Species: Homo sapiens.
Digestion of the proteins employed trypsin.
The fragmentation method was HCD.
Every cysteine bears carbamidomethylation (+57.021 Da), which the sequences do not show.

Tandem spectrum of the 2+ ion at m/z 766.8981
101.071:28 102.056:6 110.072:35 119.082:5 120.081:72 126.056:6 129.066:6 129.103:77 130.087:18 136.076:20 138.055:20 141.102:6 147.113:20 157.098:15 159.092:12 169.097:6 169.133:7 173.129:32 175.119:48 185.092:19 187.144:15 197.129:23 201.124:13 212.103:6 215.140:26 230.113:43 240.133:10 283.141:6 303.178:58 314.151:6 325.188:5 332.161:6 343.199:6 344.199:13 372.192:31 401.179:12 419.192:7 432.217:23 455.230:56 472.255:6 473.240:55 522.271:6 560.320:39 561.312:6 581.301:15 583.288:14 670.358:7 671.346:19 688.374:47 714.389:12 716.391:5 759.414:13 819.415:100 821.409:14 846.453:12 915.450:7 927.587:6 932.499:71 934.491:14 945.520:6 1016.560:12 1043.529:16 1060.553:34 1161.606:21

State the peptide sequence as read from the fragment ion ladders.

Precursor m/z 766.8981, charge 2+, neutral mass 1531.782 Da.

y ions read from the C-terminal end; the starting point is water plus a proton (19.018):
y1 175.119: +156.101 = R
y2 303.178: +128.059 = Q
y3 432.217: +129.039 = E
y4 560.320: +128.103 = K
y5 688.374: +128.054 = Q
y6 819.415: +131.041 = M
y7 932.499: +113.084 = L/I
y8 1060.553: +128.054 = Q
y9 1161.606: +101.053 = T
Intact peptide (MH+) less the final y ion: 371.18 = an unresolved gap

b series | from N-terminus | start H+ (1.007):
b 372.192: +371.185 = an unresolved gap
b 473.240: +101.048 = T
b 714.389: +241.149 = possibly L/I + Q

Combined: [gap 371.185]TQLMQKEQR. These steps give only the mass of each gap. I and L are not distinguished.

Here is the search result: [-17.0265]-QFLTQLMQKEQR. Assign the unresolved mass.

- [-17.0265]-QFL: calculated 371.185, observed 371.185
The peptide's calculated mass is 1531.782 Da.

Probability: 0.99
Peak identities:
Q immonium	101.071
E immonium	102.056
F immonium	120.081
y1	175.119
int. LT-CO	187.144
int. LT-H2O	197.129
int. TQ-H2O	212.103
int. LT	215.140
int. TQ	230.113
y2	303.178
int. LTQ-H2O	325.188
int. LTQ	343.199
a3	344.199
b3	372.192
y3	432.217
b4-H2O	455.230
b4	473.240
y8-NH3(2+)	522.271
y4	560.320
y9(2+)	581.301
b5-H2O	583.288
y5-H2O	670.358
y5-NH3	671.346
y5	688.374
b6	714.389
y6	819.415
y7	932.499
y8-NH3	1043.529
y8	1060.553
y9	1161.606